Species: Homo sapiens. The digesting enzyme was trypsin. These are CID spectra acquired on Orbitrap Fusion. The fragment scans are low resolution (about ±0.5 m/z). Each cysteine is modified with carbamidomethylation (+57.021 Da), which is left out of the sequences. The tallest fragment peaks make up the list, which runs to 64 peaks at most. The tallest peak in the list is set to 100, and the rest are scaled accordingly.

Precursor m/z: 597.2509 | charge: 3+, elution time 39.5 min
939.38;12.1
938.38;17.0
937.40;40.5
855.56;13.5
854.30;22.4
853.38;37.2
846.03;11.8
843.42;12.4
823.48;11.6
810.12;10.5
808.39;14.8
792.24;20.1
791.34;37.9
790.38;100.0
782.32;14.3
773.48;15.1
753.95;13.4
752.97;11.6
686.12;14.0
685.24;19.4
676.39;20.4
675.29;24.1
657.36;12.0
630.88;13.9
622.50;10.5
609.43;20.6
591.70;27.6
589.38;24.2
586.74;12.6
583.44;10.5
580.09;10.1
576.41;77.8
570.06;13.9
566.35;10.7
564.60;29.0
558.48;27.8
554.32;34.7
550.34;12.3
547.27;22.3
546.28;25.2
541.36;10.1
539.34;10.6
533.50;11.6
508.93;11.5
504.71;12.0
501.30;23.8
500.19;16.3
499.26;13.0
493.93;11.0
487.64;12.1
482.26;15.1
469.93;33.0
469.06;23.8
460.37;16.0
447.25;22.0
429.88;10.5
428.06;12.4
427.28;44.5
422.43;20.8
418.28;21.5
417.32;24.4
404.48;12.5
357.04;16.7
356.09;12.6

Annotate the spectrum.
y3+ 417.32, b8++ 427.28, y8++ 504.71, y4+ 546.28, b10++ 558.48, y5+ 675.29, b6+ 685.24, y12++ 752.97, b7+ 782.32, y6+ 790.38, y6+ iso1 791.34, b14++ 808.39, b8+ 853.38, b8+ iso1 854.30, y7+ 937.40, y7+ iso1 938.38

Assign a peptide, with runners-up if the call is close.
{"GDLM[+15.9949]HDPAM[+15.9949]DEELER": "99%"}

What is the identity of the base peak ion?
The ion at m/z 790.38 is y6+, corresponding to the last 6 residues (DEELER), charge 1+.

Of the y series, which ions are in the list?
y3, y4, y5, y6, y7, y8 and y12.

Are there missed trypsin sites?
None were missed.

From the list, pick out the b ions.
b6, b7, b8, b10 and b14.